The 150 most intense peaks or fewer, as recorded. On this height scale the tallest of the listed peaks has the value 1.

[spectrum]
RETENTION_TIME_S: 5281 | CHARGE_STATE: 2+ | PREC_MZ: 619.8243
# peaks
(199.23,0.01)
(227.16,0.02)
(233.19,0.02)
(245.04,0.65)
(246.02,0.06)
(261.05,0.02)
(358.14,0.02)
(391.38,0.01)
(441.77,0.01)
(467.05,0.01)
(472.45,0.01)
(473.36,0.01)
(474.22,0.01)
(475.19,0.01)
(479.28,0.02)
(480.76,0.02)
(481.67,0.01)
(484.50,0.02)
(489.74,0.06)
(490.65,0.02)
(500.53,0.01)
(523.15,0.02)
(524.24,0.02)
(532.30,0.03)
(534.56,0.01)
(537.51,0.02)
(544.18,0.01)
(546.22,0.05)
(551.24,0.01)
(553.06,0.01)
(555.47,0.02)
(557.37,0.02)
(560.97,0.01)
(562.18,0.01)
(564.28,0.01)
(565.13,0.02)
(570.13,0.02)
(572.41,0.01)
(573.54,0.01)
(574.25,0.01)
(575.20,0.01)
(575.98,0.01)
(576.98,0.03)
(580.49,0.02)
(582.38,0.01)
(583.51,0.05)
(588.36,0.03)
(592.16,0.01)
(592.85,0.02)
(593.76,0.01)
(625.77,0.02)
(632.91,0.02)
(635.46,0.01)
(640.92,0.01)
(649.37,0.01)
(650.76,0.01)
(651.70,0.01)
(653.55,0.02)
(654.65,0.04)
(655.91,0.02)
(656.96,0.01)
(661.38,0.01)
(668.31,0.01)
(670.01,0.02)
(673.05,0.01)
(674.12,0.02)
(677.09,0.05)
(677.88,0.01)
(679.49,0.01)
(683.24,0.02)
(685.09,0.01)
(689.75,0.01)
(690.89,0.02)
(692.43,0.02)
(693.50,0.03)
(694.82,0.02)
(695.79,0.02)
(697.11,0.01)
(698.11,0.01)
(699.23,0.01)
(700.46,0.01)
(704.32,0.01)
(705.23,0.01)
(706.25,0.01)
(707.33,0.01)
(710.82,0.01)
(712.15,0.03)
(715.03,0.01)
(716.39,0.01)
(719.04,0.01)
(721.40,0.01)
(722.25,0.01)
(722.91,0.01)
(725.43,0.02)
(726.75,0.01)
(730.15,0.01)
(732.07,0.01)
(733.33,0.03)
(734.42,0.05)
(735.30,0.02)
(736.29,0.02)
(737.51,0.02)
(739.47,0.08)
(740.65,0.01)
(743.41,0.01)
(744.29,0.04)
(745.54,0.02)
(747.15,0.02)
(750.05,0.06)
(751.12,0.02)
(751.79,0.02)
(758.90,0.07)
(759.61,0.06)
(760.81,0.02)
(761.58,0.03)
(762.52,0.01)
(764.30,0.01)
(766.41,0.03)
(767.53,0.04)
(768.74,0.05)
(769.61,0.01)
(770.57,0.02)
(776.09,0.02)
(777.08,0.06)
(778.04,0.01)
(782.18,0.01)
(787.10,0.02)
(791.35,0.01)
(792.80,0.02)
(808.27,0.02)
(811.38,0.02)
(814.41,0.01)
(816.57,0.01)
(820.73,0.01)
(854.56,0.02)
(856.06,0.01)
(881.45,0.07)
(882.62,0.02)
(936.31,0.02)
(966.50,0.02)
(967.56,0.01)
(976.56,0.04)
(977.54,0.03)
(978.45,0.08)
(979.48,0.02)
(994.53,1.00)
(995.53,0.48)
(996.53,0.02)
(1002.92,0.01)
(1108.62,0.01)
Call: IFPHGTIDIPE (prob. 99%)
Chemical formula: C58H87N13O17 | Calculated mass: 1237.6343 Da | Intensity explained: 47% | Cleavages seen: 4 of 10 | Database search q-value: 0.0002 | Protein match: Uncharacterized protein C19D5.02c (SPAC19D5.02c, Q1K9B6) | Protein positions: 34-44 | Protein's organism: Schizosaccharomyces pombe | Observed mass: 1237.634 Da
Peak assignments: 245.04 (y2), 744.29 (y7), 978.45 (y9), 489.74 (y9^2), 766.41 (b7), 994.53 (b9), 976.56 (b9-H2O), 233.19 (a2), 977.54 (b9-H2O iso1), 979.48 (y9 iso1), 995.53 (b9 iso1)

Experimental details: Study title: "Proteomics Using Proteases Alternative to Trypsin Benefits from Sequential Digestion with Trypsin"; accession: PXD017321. Sample species: Schizosaccharomyces pombe OY26. Experimental condition: strain: oy26; material: whole cell lysate; extract: in-gel digest with GluC. Proteolysis was carried out with Glu-C. Instrument: LTQ Orbitrap Elite, CID. MS2 resolution: low (0.5 m/z tolerance).